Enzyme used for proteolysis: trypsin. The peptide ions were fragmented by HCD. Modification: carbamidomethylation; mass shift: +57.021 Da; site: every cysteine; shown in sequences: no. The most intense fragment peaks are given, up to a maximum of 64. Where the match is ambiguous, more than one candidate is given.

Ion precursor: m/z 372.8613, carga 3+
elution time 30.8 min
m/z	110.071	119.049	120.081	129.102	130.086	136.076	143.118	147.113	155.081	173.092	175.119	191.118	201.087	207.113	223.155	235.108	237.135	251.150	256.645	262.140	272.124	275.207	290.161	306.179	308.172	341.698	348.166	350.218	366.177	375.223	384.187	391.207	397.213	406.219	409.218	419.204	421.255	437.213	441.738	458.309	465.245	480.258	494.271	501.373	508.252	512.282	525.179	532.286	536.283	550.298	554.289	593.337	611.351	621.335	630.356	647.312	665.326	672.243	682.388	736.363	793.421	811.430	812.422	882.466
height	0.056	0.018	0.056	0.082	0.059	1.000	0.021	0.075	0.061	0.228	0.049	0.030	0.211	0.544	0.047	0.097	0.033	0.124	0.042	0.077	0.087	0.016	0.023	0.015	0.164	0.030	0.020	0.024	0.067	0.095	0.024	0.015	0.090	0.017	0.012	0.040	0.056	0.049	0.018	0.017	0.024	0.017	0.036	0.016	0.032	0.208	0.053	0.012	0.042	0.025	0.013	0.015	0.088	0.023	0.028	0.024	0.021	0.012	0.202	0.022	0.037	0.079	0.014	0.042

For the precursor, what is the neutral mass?
The expression (m/z − 1.00728) × 3 evaluates to 1115.562 Da.

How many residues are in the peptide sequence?
Peptide length = 10 residues.

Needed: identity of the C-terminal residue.
Lysine (K)

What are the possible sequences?
- AYAEAVHLDK | very strong, 99%

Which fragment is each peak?
147.113 (y1); 262.140 (y2); 375.223 (y3); 512.282 (y4); 256.645 (y4 2+); 611.351 (y5); 306.179 (y5 2+); 682.388 (y6); 341.698 (y6 2+); 811.430 (y7); 406.219 (y7 2+); 882.466 (y8); 441.738 (y8 2+); 235.108 (b2); 129.102 (y1-H2O); 130.086 (y1-NH3); 494.271 (y4-H2O); 593.337 (y5-H2O); 793.421 (y7-H2O); 397.213 (y7-H2O 2+); 207.113 (a2); 173.092 (internal AE-CO); 201.087 (internal AE); 223.155 (internal HL-CO); 237.135 (internal VH); 251.150 (internal HL); 272.124 (internal AEA); 308.172 (internal AVH); 350.218 (internal VHL); 366.177 (internal HLD); 421.255 (internal AVHL); 437.213 (internal EAVH); 465.245 (internal VHLD); 110.071 (immonium H); 136.076 (immonium Y)